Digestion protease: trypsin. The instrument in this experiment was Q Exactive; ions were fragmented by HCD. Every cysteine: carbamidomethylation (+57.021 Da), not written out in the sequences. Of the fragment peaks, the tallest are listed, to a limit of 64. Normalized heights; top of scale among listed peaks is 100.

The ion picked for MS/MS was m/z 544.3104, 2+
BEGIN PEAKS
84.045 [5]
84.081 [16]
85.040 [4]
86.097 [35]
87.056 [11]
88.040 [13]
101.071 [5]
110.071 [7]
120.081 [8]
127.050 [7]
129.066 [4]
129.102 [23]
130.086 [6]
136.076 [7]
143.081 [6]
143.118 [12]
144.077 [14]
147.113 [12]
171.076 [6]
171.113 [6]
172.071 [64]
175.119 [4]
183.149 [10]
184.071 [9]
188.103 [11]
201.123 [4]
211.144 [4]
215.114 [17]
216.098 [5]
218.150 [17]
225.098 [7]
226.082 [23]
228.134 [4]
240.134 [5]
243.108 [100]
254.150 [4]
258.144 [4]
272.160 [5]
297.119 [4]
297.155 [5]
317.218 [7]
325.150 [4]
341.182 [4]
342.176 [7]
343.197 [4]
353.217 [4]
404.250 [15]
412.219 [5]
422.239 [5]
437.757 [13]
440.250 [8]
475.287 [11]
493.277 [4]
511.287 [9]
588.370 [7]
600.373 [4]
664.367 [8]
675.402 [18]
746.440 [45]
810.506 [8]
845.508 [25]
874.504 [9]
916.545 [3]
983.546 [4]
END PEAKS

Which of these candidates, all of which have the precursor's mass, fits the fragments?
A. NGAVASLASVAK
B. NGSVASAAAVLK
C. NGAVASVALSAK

Option: A; peptide: NGAVASLASVAK. Matched b and y ions: 13 for A, 3 for B and 10 for C.

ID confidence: firm, 99%
Ions assigned:
m/z 84.081: immonium K-NH3
m/z 86.097: immonium L/I
m/z 87.056: a1
m/z 101.071: int(GA-CO)
m/z 129.066: int(GA)
m/z 129.102: y1-H2O
m/z 130.086: y1-NH3
m/z 143.118: int(AV-CO)
m/z 144.077: a2
m/z 147.113: y1
m/z 171.113: int(AV)
m/z 172.071: b2
m/z 201.123: y2-NH3
m/z 215.114: a3
m/z 218.150: y2
m/z 225.098: b3-H2O
m/z 226.082: b3-NH3
m/z 228.134: int(GAV)
m/z 240.134: int(VAS-H2O)
m/z 243.108: b3
m/z 254.150: int(ASL-H2O)
m/z 258.144: int(VAS)
m/z 272.160: int(ASL)
m/z 317.218: y3
m/z 325.150: b4-NH3
m/z 342.176: b4
m/z 343.197: int(ASLA)
m/z 404.250: y4
m/z 475.287: y5
m/z 588.370: y6
m/z 675.402: y7
m/z 746.440: y8
m/z 845.508: y9
m/z 916.545: y10